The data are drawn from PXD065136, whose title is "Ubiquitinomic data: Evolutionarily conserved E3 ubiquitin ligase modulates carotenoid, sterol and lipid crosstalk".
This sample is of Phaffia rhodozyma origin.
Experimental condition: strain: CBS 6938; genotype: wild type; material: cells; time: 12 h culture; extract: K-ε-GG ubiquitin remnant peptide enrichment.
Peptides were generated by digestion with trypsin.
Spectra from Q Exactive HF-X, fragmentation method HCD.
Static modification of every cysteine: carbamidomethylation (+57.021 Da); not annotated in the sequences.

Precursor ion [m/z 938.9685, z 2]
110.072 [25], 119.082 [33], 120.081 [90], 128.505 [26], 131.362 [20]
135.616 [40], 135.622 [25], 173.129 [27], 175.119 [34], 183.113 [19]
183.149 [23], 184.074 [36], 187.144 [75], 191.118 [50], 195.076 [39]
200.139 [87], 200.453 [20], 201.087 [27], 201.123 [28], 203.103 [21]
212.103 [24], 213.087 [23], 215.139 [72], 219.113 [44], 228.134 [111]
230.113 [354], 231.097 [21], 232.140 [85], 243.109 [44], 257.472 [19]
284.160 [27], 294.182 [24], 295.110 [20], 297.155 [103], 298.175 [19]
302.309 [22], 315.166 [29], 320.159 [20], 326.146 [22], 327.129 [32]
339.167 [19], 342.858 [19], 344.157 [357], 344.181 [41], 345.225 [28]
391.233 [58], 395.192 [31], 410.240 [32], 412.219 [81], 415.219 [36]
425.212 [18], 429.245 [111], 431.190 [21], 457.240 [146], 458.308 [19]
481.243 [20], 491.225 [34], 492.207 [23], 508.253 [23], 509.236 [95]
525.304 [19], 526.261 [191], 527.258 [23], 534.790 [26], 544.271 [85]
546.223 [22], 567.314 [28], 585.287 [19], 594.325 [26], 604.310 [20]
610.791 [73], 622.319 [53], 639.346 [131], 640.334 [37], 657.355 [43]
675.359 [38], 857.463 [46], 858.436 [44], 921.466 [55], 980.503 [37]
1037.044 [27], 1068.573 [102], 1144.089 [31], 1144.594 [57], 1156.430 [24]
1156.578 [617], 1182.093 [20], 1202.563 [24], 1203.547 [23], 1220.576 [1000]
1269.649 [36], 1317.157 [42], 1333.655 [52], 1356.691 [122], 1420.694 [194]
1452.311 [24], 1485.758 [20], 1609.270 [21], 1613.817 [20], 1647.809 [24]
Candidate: TQNISIPSDM[Oxidation]VGCIIGR (high, 99%)
Modifications: oxidation on M10
Molecular formula: C77H133N23O27S2
Theoretical neutral mass: 1875.9183 Da
Precursor error: +2.2 ppm
Share of listed intensity explained: 68%
Bond coverage: 11 of 16
From protein: PolyC-binding proteins alphaCP-1 and related KH domain proteins (A0A0F7SSP8)
Residues: 130-146
Taxon: Phaffia rhodozyma
Precursor neutral mass: 1875.922 Da
Annotation:
173.129  internal-IS-28
175.119  y1
183.113  internal-IS-18
200.139  internal-NI-28
201.123  internal-IS
212.103  b2-18
213.087  b2-17
228.134  internal-NI
230.113  b2
232.140  y2
243.109  internal-QN
297.155  internal-NIS-18
298.175  internal-SIP
315.166  internal-NIS
326.146  b3-18
327.129  b3-17
344.157  b3
345.225  y3
429.245  a4
457.240  b4
458.308  y4
526.261  b5-18
544.271  b5
546.223  internal-PSDM[Oxidation]V
610.791  y11^2
639.346  b6-18
640.334  b6-17
657.355  b6
675.359  y6
857.463  y8-64
921.466  y8
1156.578  y11-64
1202.563  b11
1203.547  y11-17
1220.576  y11
1333.655  y12
1356.691  y13-64
1420.694  y13
1647.809  y15